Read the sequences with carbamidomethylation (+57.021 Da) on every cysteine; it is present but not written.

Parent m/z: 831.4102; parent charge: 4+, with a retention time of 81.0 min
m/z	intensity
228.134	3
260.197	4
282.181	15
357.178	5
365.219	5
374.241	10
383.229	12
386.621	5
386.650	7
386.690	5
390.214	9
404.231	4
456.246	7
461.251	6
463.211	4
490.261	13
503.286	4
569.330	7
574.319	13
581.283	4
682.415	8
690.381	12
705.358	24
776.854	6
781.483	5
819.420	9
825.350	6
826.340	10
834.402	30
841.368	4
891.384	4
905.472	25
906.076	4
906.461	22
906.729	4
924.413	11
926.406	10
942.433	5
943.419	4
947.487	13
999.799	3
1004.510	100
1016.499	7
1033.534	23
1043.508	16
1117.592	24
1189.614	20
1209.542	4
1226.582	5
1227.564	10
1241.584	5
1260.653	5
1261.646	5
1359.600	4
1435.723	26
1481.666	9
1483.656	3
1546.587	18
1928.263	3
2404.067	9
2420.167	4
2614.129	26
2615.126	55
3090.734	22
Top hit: VLIPAITPDWNSLEAQAGYSMHSGGMLAGWK and a sodium ion in place of a proton (+21.982 Da), position not fixed by the fragments, probability 40%
Ion assignments: y(3) at 390.214, y(4) at 461.251, y(15)^2 at 776.854, y(8) at 819.420, y(25)^3 at 906.076, y(9) at 906.461, y(28)^3 at 999.799, y(10) at 1043.508, y(14) at 1481.666, y(24) at 2615.126

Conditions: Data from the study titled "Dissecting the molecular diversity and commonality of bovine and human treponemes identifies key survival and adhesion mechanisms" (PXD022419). Conditions of this sample: organism: Treponema phagedenis; material: cell pellet. Protease used: trypsin. Acquisition instrument: Q Exactive.